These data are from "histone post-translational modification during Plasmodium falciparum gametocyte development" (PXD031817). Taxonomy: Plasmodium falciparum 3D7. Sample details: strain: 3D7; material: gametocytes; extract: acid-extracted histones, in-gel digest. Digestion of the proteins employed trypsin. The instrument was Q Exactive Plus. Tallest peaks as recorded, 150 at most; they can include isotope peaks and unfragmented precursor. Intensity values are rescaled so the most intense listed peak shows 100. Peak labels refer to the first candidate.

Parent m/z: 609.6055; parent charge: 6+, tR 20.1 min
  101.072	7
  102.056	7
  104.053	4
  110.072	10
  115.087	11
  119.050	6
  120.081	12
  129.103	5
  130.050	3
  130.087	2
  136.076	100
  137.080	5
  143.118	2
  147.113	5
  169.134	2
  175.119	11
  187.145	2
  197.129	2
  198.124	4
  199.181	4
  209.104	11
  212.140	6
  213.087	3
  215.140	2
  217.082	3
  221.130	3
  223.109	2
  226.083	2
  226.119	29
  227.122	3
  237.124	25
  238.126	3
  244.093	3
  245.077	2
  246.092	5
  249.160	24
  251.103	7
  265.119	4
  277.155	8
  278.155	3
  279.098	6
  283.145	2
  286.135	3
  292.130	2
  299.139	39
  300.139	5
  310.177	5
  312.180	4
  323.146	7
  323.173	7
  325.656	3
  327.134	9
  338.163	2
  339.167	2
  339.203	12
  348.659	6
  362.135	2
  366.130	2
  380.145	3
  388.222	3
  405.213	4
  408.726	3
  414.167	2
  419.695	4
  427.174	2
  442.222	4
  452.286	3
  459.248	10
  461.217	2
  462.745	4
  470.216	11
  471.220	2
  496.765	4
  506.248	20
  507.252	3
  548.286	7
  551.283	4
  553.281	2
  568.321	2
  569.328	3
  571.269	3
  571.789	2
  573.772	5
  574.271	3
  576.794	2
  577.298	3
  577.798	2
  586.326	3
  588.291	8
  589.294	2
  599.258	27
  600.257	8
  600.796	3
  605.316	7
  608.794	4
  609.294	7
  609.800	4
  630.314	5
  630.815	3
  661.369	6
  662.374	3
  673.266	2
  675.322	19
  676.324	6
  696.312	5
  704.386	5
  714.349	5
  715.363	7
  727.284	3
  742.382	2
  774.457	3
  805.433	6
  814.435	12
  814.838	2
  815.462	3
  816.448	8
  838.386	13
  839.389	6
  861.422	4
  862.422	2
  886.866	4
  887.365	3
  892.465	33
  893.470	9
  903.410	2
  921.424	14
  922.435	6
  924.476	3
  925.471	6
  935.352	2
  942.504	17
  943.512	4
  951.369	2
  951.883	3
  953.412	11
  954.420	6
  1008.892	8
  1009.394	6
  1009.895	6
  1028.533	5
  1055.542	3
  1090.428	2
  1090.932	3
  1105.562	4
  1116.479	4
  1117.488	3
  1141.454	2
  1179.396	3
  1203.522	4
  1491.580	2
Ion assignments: y1 +R = 175.12; y2 +H = 312.18; y3 +F = 459.25; y4 +E = 588.29; y5 +S = 675.32; y5++ = 338.16; y6 +Y = 838.39; y6++ = 419.70; y7 +D = 953.41; y8 +Y = 1116.48; y12++ = 814.84; y14++ +SG = 886.87; y16++ +DE = 1008.89; y17++ +Y = 1090.43; y17+++ = 727.28; b2 +AH = 209.10; b3 +N = 323.15; b4 +F = 470.22; b5 +E = 599.26; b6 +P = 696.31; b6++ = 348.66; b8 +PQ = 921.42; b8++ = 461.22; b10++ +PQ = 573.77; b11++ +L = 630.31; y3-NH3 = 442.22; y4-NH3 = 571.27; y4-NH3++ = 286.14; b8-H2O = 903.41; PPQ internal = 323.17; PQL internal = 339.20; TYD-H2O internal = 362.14; SYD internal = 366.13; TYD internal = 380.15; PQLI internal = 452.29; PPQPQ internal = 548.29; PPQPQL internal = 661.37; imm. Q = 101.07; imm. E = 102.06; imm. H = 110.07; imm. F = 120.08; imm. Y = 136.08; imm. Y isotope = 137.08; b4 isotope = 471.22; b10++ isotope = 574.27; y4 isotope = 589.29; b5 isotope = 600.26; b11++ isotope = 630.82; PPQPQL internal isotope = 662.37; y5 isotope = 676.32; y6 isotope = 839.39; y14++ isotope = 887.37; b8 isotope = 922.44; y7 isotope = 954.42; y16++ isotope = 1009.39; y16++ 2nd isotope = 1009.90; y17++ isotope = 1090.93; y8 isotope = 1117.49
Best hit: AHNFEPPQPQLITYDESGHC(cam)QSYDYSEFHR
Certainty: 99%
PTMs: carbamidomethylation on C20 | Error: +3.9 ppm | Explained intensity: 47% | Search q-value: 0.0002 | Taxon: Plasmodium falciparum | Order not fixed by the main ion series: A1-H2, P7-Q8, P9-Q10, I12-T13, D15-E16, S17-G18, H19-S22